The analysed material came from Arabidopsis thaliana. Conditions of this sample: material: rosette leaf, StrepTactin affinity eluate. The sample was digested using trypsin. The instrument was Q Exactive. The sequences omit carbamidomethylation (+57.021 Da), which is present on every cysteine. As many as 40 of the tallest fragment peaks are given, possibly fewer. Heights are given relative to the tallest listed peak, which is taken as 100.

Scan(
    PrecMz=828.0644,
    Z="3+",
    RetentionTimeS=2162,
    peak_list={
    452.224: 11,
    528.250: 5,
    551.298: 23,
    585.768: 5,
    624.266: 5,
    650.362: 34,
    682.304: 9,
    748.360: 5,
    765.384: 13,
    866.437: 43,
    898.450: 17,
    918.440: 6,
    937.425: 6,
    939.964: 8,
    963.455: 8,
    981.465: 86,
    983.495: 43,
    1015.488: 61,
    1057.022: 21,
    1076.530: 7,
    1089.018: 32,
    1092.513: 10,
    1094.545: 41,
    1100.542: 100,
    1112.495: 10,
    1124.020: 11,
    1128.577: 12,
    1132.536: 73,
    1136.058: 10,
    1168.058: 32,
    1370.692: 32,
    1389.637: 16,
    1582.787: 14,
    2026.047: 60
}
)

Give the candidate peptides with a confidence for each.
FASFSM[Oxidation]GRPDYLLDTDVVYNR, very strong

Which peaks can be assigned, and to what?
1100.542 is y19-CH4SO^2; 981.465 is y8; 1132.536 is y19^2; 1015.488 is y17^2; 866.437 is y7; 1094.545 is y9; 650.362 is y5; 1089.018 is y18^2; 1168.058 is y20^2; 1370.692 is y11; 551.298 is y4; 1057.022 is y18-CH4SO^2; 898.450 is y15^2; 1582.787 is y13; 765.384 is y6; 452.224 is y3; 1124.020 is y19-NH3^2; 1136.058 is y20-CH4SO^2; 1112.495 is b10; 963.455 is y8-H2O; 1076.530 is y9-H2O; 748.360 is y6-NH3

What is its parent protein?
Ubiquitin C-terminal hydrolase 13 (UBP13, Q84WU2), residues 1051 to 1071; number of other genes with the same peptide: 3.

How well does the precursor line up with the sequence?
Calculated m/z 828.0618 implies an error of +3.2 ppm.

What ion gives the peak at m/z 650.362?
The peak at m/z 650.362 belongs to y5, i.e. the last 5 residues (VVYNR), charge 1+.

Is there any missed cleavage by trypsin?
None.